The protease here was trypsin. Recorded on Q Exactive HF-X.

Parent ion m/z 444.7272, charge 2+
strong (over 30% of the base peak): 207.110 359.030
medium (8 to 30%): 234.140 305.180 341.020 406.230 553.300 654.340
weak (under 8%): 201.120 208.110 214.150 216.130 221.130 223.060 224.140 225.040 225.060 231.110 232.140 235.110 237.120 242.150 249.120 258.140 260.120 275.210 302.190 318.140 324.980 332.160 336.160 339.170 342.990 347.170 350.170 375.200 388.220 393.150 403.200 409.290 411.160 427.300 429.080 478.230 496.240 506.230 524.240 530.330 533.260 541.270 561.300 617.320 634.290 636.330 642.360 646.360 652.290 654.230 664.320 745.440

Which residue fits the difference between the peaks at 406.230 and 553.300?
The step is 147.070; phenylalanine (F) has residue mass 147.068 and matches it.

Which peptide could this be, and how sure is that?
SFTFTASK
Reliability: 95%

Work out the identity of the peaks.
305.180 = y3 +ASK; 406.230 = y4 +T; 553.300 = y5 +F; 654.340 = y6 +T; 235.110 = b2 +SF; 336.160 = b3 +T; 216.130 = y2-H2O; 388.220 = y4-H2O; 636.330 = y6-H2O; 318.140 = b3-H2O; 207.110 = a2; 332.160 = TFT-H2O internal; 350.170 = TFT internal

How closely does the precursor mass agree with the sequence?
Calculated m/z: 444.7267; error: +1.1 ppm.

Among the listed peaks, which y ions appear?
y3, y4, y5 and y6.

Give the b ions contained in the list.
b2 and b3.